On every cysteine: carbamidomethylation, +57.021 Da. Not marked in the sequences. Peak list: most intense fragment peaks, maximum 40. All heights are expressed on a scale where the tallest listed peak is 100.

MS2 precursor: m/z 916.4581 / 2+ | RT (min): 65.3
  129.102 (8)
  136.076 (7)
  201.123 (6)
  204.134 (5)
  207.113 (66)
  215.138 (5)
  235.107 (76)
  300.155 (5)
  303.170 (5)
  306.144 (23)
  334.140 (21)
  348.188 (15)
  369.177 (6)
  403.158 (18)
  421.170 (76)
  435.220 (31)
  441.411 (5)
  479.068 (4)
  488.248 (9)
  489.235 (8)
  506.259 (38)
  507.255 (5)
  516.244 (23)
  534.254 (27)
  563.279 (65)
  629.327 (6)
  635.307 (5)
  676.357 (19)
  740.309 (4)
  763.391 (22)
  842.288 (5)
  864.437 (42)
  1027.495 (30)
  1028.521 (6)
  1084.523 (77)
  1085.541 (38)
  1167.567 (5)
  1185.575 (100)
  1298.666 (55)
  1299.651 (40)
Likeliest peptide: SFADILTGYTSIGASGSGK
How sure: 0.99
Formula: C80H126N20O29
Mass error: +0.9 ppm
Share of listed intensity explained: 88%
Bond coverage: 15 of 18
What each peak is: 129.10 (y_1-18), 136.08 (imm(Y)), 201.12 (internal SI), 204.13 (y_2), 207.11 (a_2), 215.14 (internal LT), 235.11 (b_2), 300.16 (internal ADI), 306.14 (b_3), 334.14 (internal FAD), 348.19 (y_4), 403.16 (b_4-18), 421.17 (b_4), 435.22 (y_5), 488.25 (y_6-18), 489.24 (y_6-17), 506.26 (y_6), 516.24 (b_5-18), 534.25 (b_5), 563.28 (y_7), 629.33 (b_6-18), 676.36 (y_8), 763.39 (y_9), 864.44 (y_10), 1027.50 (y_11), 1084.52 (y_12), 1167.57 (y_13-18), 1185.58 (y_13), 1298.67 (y_14)

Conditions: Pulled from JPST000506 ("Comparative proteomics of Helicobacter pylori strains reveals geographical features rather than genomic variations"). Sample conditions: organism: Helicobacter pylori. Cleavage enzyme: trypsin.